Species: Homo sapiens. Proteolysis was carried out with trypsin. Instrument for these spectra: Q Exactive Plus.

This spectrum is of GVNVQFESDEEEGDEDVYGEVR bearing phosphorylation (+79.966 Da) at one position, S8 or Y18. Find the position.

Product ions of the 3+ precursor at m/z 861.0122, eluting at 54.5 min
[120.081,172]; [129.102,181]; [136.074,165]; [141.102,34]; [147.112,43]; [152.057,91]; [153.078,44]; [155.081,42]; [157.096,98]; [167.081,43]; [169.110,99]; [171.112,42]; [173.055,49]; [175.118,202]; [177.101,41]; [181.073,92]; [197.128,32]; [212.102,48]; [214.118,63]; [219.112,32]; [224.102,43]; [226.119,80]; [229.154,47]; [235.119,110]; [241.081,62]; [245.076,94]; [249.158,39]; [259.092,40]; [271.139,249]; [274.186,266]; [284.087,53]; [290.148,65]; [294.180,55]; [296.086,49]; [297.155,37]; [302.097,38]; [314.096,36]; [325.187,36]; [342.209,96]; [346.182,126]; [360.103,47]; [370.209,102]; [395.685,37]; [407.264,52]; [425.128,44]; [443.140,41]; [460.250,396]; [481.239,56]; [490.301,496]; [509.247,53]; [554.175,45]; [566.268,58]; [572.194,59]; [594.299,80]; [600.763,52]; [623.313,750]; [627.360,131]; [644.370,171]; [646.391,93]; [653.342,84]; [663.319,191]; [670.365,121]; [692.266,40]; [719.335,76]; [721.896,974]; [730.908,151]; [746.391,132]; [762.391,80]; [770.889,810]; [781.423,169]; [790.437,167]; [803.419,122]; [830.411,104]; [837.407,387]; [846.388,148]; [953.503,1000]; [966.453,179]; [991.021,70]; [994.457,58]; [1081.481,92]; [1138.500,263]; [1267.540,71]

y5 at 623.313, y7 at 837.407 and y10 at 1138.500: consistent with S8, not with Y18. S8 is the modified position, so the peptide reads GVNVQFES(ph)DEEEGDEDVYGEVR.

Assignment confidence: 99%
Fragment assignments: 623.313 y5; 460.250 y4; 837.407 y7; 274.186 y2; 1138.500 y10; 271.139 b3; 175.118 y1; 129.102 a2; 966.453 y8; 120.081 immonium F; 136.074 immonium Y; 370.209 b4; 157.096 b2; 1081.481 y9; 1267.540 y11; 481.239 b5-NH3; 284.087 EGD-H2O internal; 360.103 DED internal; 302.097 EGD internal